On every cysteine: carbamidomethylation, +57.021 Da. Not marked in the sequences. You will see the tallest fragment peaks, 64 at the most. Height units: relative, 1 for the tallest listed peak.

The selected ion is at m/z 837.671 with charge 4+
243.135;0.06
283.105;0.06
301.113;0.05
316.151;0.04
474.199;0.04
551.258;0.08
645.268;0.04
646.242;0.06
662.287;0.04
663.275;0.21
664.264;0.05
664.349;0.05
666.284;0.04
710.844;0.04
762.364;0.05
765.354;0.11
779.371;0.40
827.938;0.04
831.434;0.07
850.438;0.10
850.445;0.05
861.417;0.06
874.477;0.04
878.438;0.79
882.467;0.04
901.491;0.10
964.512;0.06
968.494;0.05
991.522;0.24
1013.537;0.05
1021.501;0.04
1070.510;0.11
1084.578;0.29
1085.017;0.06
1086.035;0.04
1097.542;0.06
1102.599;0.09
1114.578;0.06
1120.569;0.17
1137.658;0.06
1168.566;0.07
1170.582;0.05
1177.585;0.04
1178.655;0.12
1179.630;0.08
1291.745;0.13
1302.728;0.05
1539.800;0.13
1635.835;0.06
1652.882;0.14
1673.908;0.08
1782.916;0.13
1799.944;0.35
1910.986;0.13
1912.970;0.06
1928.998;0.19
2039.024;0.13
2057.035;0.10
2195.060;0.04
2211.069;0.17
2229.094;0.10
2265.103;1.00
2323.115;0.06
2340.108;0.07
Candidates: none found

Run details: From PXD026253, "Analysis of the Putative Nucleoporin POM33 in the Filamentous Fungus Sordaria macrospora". The sample was prepared from Sordaria macrospora. Sample details: material: mycelium; medium: biomalt maize medium (BMM), liquid; time: 3 days growth; extract: anti-TagRFP-T pulldown, in-gel tryptic digest. The digest was prepared with trypsin. Recorded on Q Exactive HF. These are deconvoluted peaks, so an ion of higher charge, the precursor included, can appear at its 1+ m/z.